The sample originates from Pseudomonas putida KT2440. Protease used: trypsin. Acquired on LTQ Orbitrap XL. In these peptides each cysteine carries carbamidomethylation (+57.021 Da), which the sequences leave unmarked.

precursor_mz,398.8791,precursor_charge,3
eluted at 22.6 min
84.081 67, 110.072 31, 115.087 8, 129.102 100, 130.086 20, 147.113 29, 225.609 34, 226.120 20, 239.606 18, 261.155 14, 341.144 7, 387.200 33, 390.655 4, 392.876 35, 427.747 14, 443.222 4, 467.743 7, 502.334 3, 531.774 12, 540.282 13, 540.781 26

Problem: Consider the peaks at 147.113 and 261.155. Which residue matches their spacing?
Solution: Observed difference: 114.042. Matching residue: asparagine (N). Residue mass: 114.043.

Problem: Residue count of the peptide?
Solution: Its length is 10 residues.

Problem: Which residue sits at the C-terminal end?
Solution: Lysine, K.

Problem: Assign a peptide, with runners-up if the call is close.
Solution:
- PQDHSQKLNK (prob. 0.99)

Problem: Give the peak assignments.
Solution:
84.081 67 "immonium K-NH3", 110.072 31 "immonium H", 115.087 8 "?", 129.102 100 "y1-H2O", 130.086 20 "y1-NH3", 147.113 29 "y1", 225.609 34 "?", 226.120 20 "b2", 239.606 18 "b4^2", 261.155 14 "y2", 341.144 7 "b3", 387.200 33 "?", 390.655 4 "?", 392.876 35 "precursor-H2O^3", 427.747 14 "y7^2", 443.222 4 "?", 467.743 7 "b8^2", 502.334 3 "y4", 531.774 12 "?", 540.282 13 "y9-H2O^2", 540.781 26 "y9-NH3^2"

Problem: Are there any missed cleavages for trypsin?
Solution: 1, namely after K7.

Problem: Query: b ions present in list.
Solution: b2, b3, b4 and b8.

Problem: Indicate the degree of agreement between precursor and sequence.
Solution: Calculated m/z: 398.8790; error: +0.2 ppm.

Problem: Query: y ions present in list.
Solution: y1, y2, y4 and y7.